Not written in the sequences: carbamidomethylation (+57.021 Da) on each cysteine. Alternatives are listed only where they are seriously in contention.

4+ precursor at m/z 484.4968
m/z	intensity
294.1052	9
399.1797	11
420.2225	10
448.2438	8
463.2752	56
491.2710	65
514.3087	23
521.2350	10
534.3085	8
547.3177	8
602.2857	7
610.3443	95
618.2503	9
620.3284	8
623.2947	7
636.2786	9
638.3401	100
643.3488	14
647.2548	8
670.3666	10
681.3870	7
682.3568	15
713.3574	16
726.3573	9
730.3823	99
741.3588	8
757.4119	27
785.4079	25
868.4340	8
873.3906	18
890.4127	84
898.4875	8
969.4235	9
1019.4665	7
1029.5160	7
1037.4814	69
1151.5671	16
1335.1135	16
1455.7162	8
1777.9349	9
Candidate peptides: {"RPPS(-h2o)AFFLFCSENRPK": "high, 85%"}
Mods: dehydration on S4 | Elemental formula: C89H131N25O22S | Precursor mass error: -2.1 ppm | Explained intensity: 76% | Bonds covered: 8 of 15 | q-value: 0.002 | Species: Mus musculus | Neutral mass: 1933.958 Da | Order not shown by the fragments: R1-A5, N13-K16
Peaks accounted for:
- a5, 463.2752
- b5, 491.2710
- y4, 514.3087
- a6, 610.3443
- b6-H2O, 620.3284
- b6, 638.3401
- y5, 643.3488
- y6-NH3, 713.3574
- y6, 730.3823
- a7, 757.4119
- b7, 785.4079
- y7-NH3, 873.3906
- y7, 890.4127
- b8, 898.4875
- y8-H2O, 1019.4665
- y8, 1037.4814

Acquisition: Species: Mus musculus. The sample: treatment: proximity-dependent biotinylation of Lima1 interactors; extract: anti-biotin antibody enrichment of biotinylated peptides. Protease for the digest: trypsin. MS instrument: timsTOF Pro. Multiply charged fragments may be listed at their singly charged m/z, since the data were charge-deconvoluted.